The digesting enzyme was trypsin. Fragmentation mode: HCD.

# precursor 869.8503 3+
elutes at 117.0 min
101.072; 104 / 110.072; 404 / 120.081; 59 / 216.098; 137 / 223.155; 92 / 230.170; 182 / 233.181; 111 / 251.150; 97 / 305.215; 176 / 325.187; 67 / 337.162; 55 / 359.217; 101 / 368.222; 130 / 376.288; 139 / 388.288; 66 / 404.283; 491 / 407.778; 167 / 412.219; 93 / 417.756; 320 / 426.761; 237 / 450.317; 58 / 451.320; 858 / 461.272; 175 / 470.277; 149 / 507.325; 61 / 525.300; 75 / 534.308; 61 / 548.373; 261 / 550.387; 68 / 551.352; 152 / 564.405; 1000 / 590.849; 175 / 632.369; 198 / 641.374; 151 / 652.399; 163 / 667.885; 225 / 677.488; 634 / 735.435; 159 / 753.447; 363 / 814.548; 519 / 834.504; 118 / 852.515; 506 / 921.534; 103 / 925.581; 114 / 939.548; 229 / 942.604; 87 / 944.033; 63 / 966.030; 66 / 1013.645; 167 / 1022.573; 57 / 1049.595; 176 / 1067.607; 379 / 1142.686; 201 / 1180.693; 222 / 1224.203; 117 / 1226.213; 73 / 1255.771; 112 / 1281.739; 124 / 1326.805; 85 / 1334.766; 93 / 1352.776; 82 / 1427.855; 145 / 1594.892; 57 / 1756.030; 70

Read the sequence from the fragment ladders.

The precursor, m/z 869.8503 with charge state 3+, has neutral mass 2606.529 Da.

y ladder, read from the C-terminal end, beginning with water plus a proton (19.018):
y1 451.320: +432.302 = K(+304.21)
y2 564.405: +113.085 = L/I
y3 677.488: +113.083 = L/I
y4 814.548: +137.060 = H
y5 942.604: +128.056 = Q
y6 1013.645: +71.041 = A
y7 1142.686: +129.041 = E
y8 1255.771: +113.085 = L/I
y9 1326.805: +71.034 = A
y10 1427.855: +101.050 = T
y(n) 1756.030: +328.175 = a gap, left open
From the final y ion to the whole peptide (MH+): 851.51 = a gap, left open

b series from the N-terminal end, starting value H+ (1.007):
b1 404.283: +403.276 = V with the terminal +304.21
b2 551.352: +147.069 = F
b3 652.399: +101.047 = T
b4 753.447: +101.048 = T
b5 852.515: +99.068 = V
b6 939.548: +87.033 = S
b7 1067.607: +128.059 = Q
b8 1180.693: +113.086 = L/I
b9 1281.739: +101.046 = T
b10 1352.776: +71.037 = A
b12 1594.892: +242.116 = a gap (could be E + L/I, or N + Q, in either order)

Spectrum assigned to [+304.2071]-VFTTVSQITAIEAQHLLK[+304.2071] (calc. 2606.529 Da). Telling L from I takes more than these masses.

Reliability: 0.99
Peak labels: y(1) (451.320); y(2) (564.405); y(3) (677.488); y(4) (814.548); y(4)^2+ (407.778); y(5) (942.604); y(6) (1013.645); y(6)^2+ (507.325); y(7) (1142.686); y(8) (1255.771); y(9) (1326.805); y(10) (1427.855); y(13) (1756.030); b(1) (404.283); b(2) (551.352); b(3) (652.399); b(4) (753.447); b(5) (852.515); b(6) (939.548); b(7) (1067.607); b(8) (1180.693); b(9) (1281.739); b(10) (1352.776); b(12) (1594.892); b(15)^2+ (966.030); b(16)^2+ (1022.573); y(5)-17 (925.581); b(4)-18 (735.435); b(5)-18 (834.504); b(6)-18 (921.534); b(7)-18 (1049.595); b(10)-18 (1334.766); a(1) (376.288); internal SQ (216.098); internal HL-28 (223.155); internal HL (251.150); internal AQH (337.162); imm Q (101.072); imm H (110.072); imm F (120.081); intact tag (305.215)